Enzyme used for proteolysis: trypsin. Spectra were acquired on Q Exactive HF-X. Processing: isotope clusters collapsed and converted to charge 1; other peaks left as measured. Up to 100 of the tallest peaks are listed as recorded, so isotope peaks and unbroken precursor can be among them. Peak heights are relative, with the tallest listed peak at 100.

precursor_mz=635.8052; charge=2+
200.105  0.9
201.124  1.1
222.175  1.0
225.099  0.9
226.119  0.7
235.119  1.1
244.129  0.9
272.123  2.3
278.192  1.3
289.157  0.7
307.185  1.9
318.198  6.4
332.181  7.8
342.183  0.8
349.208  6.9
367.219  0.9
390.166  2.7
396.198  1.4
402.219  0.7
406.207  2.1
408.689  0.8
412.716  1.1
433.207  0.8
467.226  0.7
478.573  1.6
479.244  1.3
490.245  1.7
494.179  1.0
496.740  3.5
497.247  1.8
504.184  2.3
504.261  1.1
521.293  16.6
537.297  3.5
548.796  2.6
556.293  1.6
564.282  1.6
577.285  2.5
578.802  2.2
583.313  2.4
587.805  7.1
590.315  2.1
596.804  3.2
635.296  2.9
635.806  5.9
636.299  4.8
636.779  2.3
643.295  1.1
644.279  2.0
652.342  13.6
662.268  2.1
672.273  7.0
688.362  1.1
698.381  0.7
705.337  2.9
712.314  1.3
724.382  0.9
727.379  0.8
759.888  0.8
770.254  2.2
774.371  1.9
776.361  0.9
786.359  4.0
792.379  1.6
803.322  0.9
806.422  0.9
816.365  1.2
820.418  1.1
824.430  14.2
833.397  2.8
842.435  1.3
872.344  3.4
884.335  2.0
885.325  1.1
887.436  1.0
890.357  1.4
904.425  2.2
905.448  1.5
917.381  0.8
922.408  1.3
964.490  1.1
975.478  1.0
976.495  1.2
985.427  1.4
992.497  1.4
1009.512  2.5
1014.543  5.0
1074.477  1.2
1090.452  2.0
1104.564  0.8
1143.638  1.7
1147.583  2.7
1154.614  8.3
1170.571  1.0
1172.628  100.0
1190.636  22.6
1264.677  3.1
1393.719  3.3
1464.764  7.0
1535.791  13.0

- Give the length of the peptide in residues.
  9 amino acid residues.

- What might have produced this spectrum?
  WR[Label:13C(6)]PHS[Phospho]PGWR[Label:13C(6)], firm

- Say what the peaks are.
  332.181: b2-NH3+; 349.208: b2+; 367.219: y2+; 412.716: y7-H3PO4++; 504.261: y4-NH3+; 521.293: y4+; 583.313: b4+; 590.315: y5-H3PO4+; 635.806: precursor++; 652.342: b5-H3PO4+; 727.379: y6-H3PO4+; 806.422: b7-H3PO4+; 824.430: y7-H3PO4+; 922.408: y7+; 992.497: b8-H3PO4+; 1090.452: b8+

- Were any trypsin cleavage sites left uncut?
  None were missed.

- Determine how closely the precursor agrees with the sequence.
  With a calculated m/z of 635.8052, the error comes to -0.1 ppm.